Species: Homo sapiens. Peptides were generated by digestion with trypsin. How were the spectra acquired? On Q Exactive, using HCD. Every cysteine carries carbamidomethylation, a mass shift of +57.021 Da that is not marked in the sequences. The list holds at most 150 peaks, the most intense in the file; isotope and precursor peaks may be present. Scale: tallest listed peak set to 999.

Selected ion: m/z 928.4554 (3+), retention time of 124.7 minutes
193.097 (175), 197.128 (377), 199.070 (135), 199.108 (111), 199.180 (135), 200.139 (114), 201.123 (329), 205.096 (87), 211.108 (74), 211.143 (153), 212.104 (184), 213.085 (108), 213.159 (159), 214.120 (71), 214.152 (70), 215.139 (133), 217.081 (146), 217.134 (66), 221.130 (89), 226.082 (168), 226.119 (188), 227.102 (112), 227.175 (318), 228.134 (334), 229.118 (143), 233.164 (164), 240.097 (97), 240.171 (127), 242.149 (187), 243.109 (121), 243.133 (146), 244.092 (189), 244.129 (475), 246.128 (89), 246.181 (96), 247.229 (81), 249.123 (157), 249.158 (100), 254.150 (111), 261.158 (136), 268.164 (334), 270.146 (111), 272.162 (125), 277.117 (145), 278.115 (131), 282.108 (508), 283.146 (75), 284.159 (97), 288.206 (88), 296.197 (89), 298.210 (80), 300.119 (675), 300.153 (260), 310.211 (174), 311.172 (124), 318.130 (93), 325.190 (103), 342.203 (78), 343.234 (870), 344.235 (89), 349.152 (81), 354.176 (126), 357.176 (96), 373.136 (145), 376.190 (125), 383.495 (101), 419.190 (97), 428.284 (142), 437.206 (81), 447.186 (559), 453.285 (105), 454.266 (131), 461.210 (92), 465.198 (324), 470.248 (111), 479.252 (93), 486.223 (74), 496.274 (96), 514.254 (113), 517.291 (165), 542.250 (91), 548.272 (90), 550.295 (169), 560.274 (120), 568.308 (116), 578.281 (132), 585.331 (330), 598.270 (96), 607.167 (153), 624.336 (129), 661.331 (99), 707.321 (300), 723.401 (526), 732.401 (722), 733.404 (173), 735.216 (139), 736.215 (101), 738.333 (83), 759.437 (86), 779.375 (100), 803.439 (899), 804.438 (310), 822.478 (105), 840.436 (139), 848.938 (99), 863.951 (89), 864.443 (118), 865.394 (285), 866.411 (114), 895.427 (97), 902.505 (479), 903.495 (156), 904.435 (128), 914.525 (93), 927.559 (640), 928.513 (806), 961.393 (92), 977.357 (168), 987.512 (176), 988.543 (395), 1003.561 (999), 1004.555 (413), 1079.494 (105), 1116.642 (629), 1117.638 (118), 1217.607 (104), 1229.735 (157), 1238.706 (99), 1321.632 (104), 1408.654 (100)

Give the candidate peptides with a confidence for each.
#1 DTTFLESDCDEQLLITVAFNQPVK, high, 99%

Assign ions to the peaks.
246.181 -> y2; 343.234 -> y3; 585.331 -> y5; 732.401 -> y6; 803.439 -> y7; 902.505 -> y8; 1003.561 -> y9; 1116.642 -> y10; 1229.735 -> y11; 217.081 -> b2; 318.130 -> b3; 465.198 -> b4; 578.281 -> b5; 707.321 -> b6; 453.285 -> y4-H2O; 454.266 -> y4-NH3; 568.308 -> y5-NH3; 199.070 -> b2-H2O; 300.119 -> b3-H2O; 447.186 -> b4-H2O; 560.274 -> b5-H2O; 437.206 -> a4; 254.150 -> internal-TVA-H2O; 272.162 -> internal-TVA; 373.136 -> internal-DEQ; 461.210 -> internal-AFNQ; 486.223 -> internal-DEQL; 344.235 -> y3 13C; 733.404 -> y6 13C; 804.438 -> y7 13C; 1117.638 -> y10 13C

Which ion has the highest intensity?
That's y9 at m/z 1003.561, in other words the last 9 residues (TVAFNQPVK), charge 1+.

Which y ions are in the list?
y2, y3, y5, y6, y7, y8, y9, y10 and y11.